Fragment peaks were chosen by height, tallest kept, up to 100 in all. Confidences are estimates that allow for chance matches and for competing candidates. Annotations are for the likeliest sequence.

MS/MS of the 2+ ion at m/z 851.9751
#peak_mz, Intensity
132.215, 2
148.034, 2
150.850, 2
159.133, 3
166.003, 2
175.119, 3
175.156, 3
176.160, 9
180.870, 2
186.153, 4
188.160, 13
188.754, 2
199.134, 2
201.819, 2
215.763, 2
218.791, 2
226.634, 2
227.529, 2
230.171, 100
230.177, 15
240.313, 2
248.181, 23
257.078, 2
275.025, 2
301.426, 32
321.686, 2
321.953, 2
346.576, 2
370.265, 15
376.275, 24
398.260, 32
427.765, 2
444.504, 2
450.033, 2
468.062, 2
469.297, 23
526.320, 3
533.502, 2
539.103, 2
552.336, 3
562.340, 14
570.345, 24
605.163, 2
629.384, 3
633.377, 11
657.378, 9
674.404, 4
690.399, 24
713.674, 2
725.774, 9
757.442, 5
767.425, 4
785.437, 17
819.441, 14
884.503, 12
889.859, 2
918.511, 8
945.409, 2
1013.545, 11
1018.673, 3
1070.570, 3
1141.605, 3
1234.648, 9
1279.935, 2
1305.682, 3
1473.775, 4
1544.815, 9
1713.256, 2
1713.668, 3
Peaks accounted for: 376.28 = y1 | 562.34 = y3 | 633.38 = y4 | 690.40 = y5 | 819.44 = y6 | 918.51 = y7 | 1234.65 = y10 | 1305.68 = y11 | 398.26 = b2 | 469.30 = b3 | 570.35 = b4 | 657.38 = b5 | 785.44 = b6 | 884.50 = b7 | 1013.55 = b8 | 1070.57 = b9 | 1141.61 = b10 | 552.34 = b4-18 | 767.43 = b6-18 | 370.27 = a2 | 629.38 = a5 | 757.44 = a6 | 230.17 = whole tag
Ranked matches:
#1 (tmt)-PAATSQVEGAGEK(tmt)	99%
Matched intensity: 64%; Precursor neutral mass: 1701.936 Da; Residues whose order the peaks leave open: P1-A2, G11-E12

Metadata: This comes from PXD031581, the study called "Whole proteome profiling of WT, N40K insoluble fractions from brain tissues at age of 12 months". The sample analysed here came from Mus musculus. Recorded for this sample: run type: fraction series; material: hippocampus; time: 12 months of age; extract: RIPA-insoluble fraction (8 M urea, 2% SDS); tmt mix: wild type and N40K transgenic; fraction: 32. Proteolytic enzyme: trypsin. Spectra from Q Exactive HF, fragmentation method HCD.